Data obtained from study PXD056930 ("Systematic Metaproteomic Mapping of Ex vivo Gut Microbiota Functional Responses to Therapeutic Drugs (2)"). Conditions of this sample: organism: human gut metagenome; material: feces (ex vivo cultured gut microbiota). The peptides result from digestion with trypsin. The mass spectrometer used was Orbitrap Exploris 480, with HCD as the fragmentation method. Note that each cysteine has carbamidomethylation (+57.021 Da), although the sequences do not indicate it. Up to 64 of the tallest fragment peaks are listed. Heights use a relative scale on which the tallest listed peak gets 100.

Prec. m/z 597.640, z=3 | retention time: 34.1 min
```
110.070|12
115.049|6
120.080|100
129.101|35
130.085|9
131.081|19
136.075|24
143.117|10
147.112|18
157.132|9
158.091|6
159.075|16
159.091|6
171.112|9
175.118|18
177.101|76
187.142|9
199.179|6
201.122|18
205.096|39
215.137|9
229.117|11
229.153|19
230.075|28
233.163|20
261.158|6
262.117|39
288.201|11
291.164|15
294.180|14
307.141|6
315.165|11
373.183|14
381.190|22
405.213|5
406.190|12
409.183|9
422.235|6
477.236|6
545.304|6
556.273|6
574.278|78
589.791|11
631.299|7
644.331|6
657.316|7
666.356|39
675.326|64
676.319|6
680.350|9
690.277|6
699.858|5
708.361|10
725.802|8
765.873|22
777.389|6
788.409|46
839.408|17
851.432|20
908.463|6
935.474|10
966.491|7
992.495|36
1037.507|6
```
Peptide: IFDQATLDRADQELR
How sure: 0.99
Formula: C76H123N23O27 | Theoretical neutral mass: 1789.8959 Da | Bond coverage: 8 of 14 | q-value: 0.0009 | Order not fixed by the main ion series: A5-T6, L7-D11, Q12-E13
Annotation:
120.08 F immonium
158.09 y1-NH3
175.12 y1
233.16 a2
261.16 b2
288.20 y2
545.30 y4
644.33 y11++
676.32 b6
708.36 y12++
765.87 y13++
839.41 y14++
Probable co-eluting peptide: GGDLGQPFQFK, charge 2, m/z 597.30; its peaks: b2 115.05, y1 147.11, b3 230.08, y2 294.18, y3 422.24, y5 666.36, y7 851.43